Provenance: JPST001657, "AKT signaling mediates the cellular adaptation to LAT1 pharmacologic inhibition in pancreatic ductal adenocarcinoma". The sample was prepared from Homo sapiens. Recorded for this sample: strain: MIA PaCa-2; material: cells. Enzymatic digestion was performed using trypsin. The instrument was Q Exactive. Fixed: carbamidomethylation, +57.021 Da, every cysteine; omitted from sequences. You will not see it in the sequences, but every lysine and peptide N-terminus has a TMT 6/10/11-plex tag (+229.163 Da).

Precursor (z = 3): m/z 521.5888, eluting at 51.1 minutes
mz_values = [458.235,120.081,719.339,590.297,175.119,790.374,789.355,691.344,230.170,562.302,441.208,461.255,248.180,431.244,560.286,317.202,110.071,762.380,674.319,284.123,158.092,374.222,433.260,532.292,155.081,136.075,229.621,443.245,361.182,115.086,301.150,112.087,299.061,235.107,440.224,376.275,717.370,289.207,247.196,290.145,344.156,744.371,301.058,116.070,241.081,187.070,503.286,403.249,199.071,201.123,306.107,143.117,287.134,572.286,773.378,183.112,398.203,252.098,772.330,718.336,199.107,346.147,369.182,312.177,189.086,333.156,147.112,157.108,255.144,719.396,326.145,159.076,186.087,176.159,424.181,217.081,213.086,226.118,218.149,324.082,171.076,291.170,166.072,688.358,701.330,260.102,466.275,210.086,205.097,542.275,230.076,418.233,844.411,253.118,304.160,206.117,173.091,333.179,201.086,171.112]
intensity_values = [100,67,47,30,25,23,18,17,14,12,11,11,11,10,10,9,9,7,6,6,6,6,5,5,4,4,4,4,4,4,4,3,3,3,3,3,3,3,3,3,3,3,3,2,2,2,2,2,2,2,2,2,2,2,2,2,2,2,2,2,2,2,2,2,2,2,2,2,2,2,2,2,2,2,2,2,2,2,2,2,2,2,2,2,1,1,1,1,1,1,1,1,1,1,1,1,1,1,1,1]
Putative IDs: {"SGSEEAVTDPGER": 0.99}
Molecular formula: C60[13C]4H104N17[15N]O27 | Monoisotopic mass: 1561.7423 Da | Precursor error: +1.5 ppm | Intensity explained: 62% | Backbone bonds with an ion: 11 of 12 | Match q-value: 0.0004
Marked peaks: 458.235 (y4) | 719.339 (b5) | 590.297 (b4) | 175.119 (y1) | 790.374 (b6) | 691.344 (a5) | 230.170 (tag ion) | 562.302 (a4) | 441.208 (y4-17) | 461.255 (b3) | 317.202 (b1) | 762.380 (a6) | 284.123 (int(PGE)) | 158.092 (y1-17) | 374.222 (b2) | 433.260 (a3) | 155.081 (int(PG)) | 229.621 (y4^2) | 443.245 (b3-18) | 361.182 (y3) | 112.087 (R-17 immonium) | 440.224 (y4-18) | 289.207 (a1) | 344.156 (y3-17) | 187.070 (int(GE)) | 199.071 (int(SE-18)) | 201.123 (int(VT)) | 143.117 (int(AV-28)) | 287.134 (y5^2) | 572.286 (b4-18) | 773.378 (y7) | 183.112 (int(VT-18)) | 189.086 (int(SE-28)) | 157.108 (y1-18) | 159.076 (int(GE-28)) | 217.081 (int(SE)) | 213.086 (int(DP)) | 701.330 (b5-18) | 844.411 (y8) | 304.160 (y2) | 173.091 (int(EA-28)) | 201.086 (int(EA)) | 171.112 (int(AV))